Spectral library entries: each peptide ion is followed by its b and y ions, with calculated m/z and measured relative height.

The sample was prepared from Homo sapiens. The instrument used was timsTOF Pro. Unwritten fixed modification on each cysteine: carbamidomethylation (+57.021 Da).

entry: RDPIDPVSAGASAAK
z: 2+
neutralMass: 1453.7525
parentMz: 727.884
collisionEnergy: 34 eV
#m/z;I(rel);ion
289.1870;250;y3+
504.2776;580;y6+
575.3148;318;y7+
597.2991;443;b5+
858.4680;1000;y10+
880.4523;477;b8+
1166.5801;102;b12+
1183.6317;102;y13+

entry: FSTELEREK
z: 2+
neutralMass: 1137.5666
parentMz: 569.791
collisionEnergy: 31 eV
#m/z;I(rel);ion
235.1077;188;b2+
432.2565;338;y3+
465.1980;293;b4+
561.2991;1000;y4+
674.3832;744;y5+
803.4258;203;y6+
904.4734;293;y7+
991.5055;241;y8+
992.4683;278;b8+

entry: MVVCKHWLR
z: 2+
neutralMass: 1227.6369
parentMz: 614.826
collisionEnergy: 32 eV
#m/z;I(rel);ion
231.1162;806;b2+
611.3412;1000;y4+
618.3102;507;b5+
755.3691;612;b6+
899.4669;507;y6+
941.4484;791;b7+
998.5353;911;y7+
1054.5325;448;b8+
1097.6036;284;y8+